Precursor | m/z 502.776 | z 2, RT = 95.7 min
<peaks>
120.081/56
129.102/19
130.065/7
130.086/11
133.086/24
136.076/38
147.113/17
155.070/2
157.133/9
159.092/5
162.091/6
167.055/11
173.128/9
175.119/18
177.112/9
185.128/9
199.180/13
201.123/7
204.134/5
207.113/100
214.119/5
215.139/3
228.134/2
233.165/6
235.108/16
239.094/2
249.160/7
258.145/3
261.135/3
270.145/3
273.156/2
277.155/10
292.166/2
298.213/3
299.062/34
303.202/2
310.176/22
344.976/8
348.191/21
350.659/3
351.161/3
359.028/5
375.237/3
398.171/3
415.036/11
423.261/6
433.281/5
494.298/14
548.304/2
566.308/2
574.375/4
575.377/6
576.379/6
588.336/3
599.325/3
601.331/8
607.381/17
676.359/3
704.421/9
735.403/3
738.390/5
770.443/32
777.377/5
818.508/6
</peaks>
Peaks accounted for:
147.113	y1 +K
310.176	y2 +Y
423.261	y3 +L
494.298	y4 +A
607.381	y5 +L
770.443	y6 +Y
235.108	b2 +SF
398.171	b3 +Y
129.102	y1-H2O
130.086	y1-NH3
292.166	y2-H2O
207.113	a2
157.133	int LA-CO
185.128	int LA
249.160	int YL-CO
277.155	int YL
298.213	int LAL
348.191	int YLA
120.081	imm F
136.076	imm Y
Call: SFYLALYK
ID confidence: 99%
Modified residues: none | Elemental formula: C51H73N9O12 | Theoretical neutral mass: 1003.5379 Da | Intensity explained: 59% | Bonds covered: 6 of 7 | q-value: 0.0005 | Protein match: Ribosome quality control complex subunit TCF25 (TCF25, Q9BQ70) | Organism: Homo sapiens | Measured neutral mass: 1003.537 Da

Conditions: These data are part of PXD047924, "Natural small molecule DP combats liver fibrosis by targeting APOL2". Material from Homo sapiens was analysed. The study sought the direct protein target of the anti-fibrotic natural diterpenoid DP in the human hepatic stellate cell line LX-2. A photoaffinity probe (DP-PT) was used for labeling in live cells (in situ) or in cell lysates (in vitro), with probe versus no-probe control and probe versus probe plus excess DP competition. Experimental condition: strain: LX-2; material: hepatic stellate cell lysate (in vitro labeling); comparison: 10 µM DP-PT probe versus no-probe control. The protein sample was treated with trypsin for digestion. These are HCD spectra acquired on Q Exactive.